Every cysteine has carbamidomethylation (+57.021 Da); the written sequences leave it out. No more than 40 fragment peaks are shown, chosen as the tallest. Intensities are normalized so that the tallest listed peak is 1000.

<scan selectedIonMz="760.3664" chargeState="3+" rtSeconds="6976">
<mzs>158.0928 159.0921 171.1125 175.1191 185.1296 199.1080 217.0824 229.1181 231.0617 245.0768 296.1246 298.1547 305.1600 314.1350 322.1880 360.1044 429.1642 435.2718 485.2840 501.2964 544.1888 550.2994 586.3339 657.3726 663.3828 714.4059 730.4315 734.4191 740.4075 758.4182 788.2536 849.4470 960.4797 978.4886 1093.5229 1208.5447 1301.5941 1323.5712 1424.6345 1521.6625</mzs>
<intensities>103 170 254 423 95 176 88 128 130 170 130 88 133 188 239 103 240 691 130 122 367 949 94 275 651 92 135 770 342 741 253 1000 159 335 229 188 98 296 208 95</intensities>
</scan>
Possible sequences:
  KWGLTATPTDDDEDAIDLFR | 99%
Modified residues: none
Calculated mass: 2278.0754 Da
Explained intensity: 93%
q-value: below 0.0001
Protein's organism: Cupriavidus metallidurans
Order taken from the database: K1-W2, G3-L4, P8-T9
Peaks accounted for: 849.4470 is y7 | 550.2994 is y4 | 734.4191 is y6 | 758.4182 is b7 | 435.2718 is y3 | 663.3828 is y5 | 175.1191 is y1 | 544.1888 is internal PTDDD | 740.4075 is b7-H2O | 978.4886 is y8 | 1323.5712 is y11 | 657.3726 is b6 | 171.1125 is internal GL | 429.1642 is internal PTDD | 322.1880 is y2 | 1093.5229 is y9 | 1208.5447 is y10 | 314.1350 is internal PTD | 199.1080 is internal TP | 159.0921 is immonium W | 245.0768 is internal DE | 960.4797 is y8-H2O | 305.1600 is y2-NH3 | 296.1246 is internal PTD-H2O | 485.2840 is b4 | 231.0617 is internal DD | 229.1181 is internal ID | 360.1044 is internal DDE | 158.0928 is b2 2+ | 1301.5941 is b12 | 185.1296 is internal AI | 1521.6625 is y13 | 586.3339 is b5 | 298.1547 is b2-NH3 | 217.0824 is internal TD

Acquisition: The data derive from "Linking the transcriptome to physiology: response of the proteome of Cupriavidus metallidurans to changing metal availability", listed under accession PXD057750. The analysed material came from Cupriavidus metallidurans CH34. Recorded for this sample: medium: Tris-buffered mineral salt medium with sodium gluconate. Proteolytic enzyme: trypsin. Spectra were acquired by HCD fragmentation; the instrument was Orbitrap Exploris 480.